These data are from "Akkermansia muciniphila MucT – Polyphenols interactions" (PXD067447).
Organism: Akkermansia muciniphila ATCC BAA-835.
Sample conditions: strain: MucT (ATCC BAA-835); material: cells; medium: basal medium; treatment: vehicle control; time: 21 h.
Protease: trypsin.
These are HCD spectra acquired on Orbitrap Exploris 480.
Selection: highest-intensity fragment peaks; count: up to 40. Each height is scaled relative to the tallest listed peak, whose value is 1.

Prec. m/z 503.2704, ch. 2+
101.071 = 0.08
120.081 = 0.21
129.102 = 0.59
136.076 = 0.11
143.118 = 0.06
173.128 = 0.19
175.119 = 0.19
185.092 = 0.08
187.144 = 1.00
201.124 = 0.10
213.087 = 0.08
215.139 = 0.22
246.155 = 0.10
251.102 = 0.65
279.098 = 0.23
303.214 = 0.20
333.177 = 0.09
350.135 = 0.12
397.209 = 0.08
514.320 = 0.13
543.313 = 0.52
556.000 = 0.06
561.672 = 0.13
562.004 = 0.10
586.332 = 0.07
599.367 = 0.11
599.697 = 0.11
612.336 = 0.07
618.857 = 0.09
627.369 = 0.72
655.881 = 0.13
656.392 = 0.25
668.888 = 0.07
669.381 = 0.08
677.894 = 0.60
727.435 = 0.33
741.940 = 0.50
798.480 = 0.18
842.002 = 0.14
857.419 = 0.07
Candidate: DYALPLGEK (prob. 90%)
Elemental formula: C46H72N10O15
Calculated mass: 1004.5179 Da
Share of listed intensity explained: 33%
Backbone bonds with an ion: 4 of 8
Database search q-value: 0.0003
From protein: UBA/THIF-type NAD/FAD binding protein (Amuc_0073, B2ULC9)
Observed mass: 1004.526 Da
Order not shown by the fragments: D1-Y2, P5-L6, G7-K9
Fragment annotation: 333.177 -> y3 +GEK | 543.313 -> y5 +PL | 656.392 -> y6 +L | 727.435 -> y7 +A | 279.098 -> b2 +DY | 350.135 -> b3 +A | 129.102 -> y1-H2O | 251.102 -> a2 | 397.209 -> int. PLGE | 136.076 -> Y immonium